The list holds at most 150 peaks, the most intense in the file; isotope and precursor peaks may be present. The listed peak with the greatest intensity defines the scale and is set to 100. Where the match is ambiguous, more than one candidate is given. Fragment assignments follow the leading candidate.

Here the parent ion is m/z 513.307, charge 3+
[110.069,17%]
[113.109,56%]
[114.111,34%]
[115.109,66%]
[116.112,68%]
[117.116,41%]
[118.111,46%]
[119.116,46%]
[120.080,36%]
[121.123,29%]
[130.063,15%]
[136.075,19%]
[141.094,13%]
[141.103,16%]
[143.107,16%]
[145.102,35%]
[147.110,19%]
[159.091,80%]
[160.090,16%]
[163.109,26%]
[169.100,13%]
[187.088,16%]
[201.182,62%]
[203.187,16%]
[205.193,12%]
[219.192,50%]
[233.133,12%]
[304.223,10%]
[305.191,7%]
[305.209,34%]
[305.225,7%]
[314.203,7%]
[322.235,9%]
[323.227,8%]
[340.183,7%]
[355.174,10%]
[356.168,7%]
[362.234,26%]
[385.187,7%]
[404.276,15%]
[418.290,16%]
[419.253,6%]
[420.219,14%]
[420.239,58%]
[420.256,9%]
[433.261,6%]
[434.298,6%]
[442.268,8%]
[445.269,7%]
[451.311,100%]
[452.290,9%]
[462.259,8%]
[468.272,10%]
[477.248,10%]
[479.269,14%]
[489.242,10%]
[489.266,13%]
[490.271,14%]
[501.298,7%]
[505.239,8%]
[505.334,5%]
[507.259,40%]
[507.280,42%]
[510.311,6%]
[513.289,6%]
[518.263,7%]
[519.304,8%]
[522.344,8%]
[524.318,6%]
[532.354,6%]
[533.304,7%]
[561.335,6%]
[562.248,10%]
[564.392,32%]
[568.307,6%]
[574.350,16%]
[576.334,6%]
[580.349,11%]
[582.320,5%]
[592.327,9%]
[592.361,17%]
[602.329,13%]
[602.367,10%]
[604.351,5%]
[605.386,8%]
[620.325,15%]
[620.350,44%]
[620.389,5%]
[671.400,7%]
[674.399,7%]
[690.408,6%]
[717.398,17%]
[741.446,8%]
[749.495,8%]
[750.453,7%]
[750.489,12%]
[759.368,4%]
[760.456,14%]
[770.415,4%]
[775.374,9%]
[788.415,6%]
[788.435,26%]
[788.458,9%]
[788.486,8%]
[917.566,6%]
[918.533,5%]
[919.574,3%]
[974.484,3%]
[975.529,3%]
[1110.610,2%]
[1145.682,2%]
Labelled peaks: 451.311 y1 +K(+304.21), 564.392 y2 +I, 750.489 y3 +W, 420.239 b1 +(+304.21)-D, 507.280 b2 +S, 620.350 b3 +I, 717.398 b4 +P, 788.435 b5 +A, 434.298 y1-NH3, 489.266 b2-H2O, 602.329 b3-H2O, 770.415 b5-H2O, 479.269 a2, 592.361 a3, 355.174 int(PAW), 159.091 immonium W, 305.209 whole tag, 113.109 reporter, 114.111 reporter, 115.109 reporter, 116.112 reporter, 117.116 reporter, 118.111 reporter, 119.116 reporter, 121.123 reporter
Plausible peptides:
1. (+304.21)-DSIPAWIK(+304.21): 0.99
Mods: an iTRAQ 8-plex tag on the N-terminus and an iTRAQ 8-plex tag on K8
Monoisotopic mass: 1536.9125 Da
Share of listed intensity explained: 48%
Bonds covered: 7 of 7

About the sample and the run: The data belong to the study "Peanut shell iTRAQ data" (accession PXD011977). Organism: Arachis hypogaea. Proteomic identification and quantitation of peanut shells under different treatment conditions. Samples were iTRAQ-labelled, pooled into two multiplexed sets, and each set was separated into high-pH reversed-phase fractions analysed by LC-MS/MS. Sample conditions: run type: fraction series; material: shell; extract: high-pH reversed-phase peptide fraction; itraq channels: mixed treatment conditions. Proteins were subjected to digestion with trypsin. Instrument = TripleTOF 5600.